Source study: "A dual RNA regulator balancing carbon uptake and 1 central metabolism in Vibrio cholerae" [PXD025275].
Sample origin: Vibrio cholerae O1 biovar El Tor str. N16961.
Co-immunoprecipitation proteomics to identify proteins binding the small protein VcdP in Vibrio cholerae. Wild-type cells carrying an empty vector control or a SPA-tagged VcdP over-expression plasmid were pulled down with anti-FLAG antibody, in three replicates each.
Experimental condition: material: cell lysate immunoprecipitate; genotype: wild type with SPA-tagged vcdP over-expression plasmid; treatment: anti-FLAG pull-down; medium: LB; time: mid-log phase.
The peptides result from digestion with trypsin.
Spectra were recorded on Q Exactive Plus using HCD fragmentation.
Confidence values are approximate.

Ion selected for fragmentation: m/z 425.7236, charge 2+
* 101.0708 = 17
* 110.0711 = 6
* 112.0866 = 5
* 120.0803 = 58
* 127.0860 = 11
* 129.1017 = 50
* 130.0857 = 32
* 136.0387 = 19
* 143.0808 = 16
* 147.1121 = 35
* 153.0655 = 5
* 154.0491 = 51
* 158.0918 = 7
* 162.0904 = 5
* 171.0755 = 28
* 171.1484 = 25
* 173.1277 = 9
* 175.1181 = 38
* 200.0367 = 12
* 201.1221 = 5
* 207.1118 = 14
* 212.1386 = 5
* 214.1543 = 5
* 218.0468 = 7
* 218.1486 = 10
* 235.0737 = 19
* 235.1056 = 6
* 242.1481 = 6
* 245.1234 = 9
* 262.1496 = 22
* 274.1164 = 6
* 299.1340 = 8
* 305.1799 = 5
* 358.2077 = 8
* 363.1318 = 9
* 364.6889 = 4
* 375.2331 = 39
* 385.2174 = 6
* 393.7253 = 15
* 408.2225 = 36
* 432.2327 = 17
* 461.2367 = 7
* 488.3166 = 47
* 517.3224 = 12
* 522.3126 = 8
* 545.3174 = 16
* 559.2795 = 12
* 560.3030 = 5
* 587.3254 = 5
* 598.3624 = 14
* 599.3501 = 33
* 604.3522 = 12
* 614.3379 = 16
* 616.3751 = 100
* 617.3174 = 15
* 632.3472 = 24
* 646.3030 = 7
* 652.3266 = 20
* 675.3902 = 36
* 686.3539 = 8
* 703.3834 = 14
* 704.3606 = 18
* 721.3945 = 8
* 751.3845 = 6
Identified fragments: {"y1": 175.1181, "y2": 262.1496, "y3": 375.2331, "y4": 488.3166, "y5": 616.3751, "b2": 235.0737, "b3": 363.1318, "y1-NH3": 158.0918, "y2-NH3": 245.1234, "y3-NH3": 358.2077, "y5-H2O": 598.3624, "y5-NH3": 599.3501, "b2-CH4SO": 171.0755, "b3-CH4SO": 299.1340, "prec-CH4SO^2": 393.7253, "Imm-Q": 101.0708, "Imm-R-NH3": 112.0866}
Interpretation: SM[Oxidation]QLLSR
Match confidence: 99%
Runners-up: none in contention
Modified residues: oxidation on M2
Molecular formula: C34H63N11O12S
Error: -6.1 ppm
Explained intensity: 37%
Bond coverage: 5 of 6
Protein's organism: Vibrio cholerae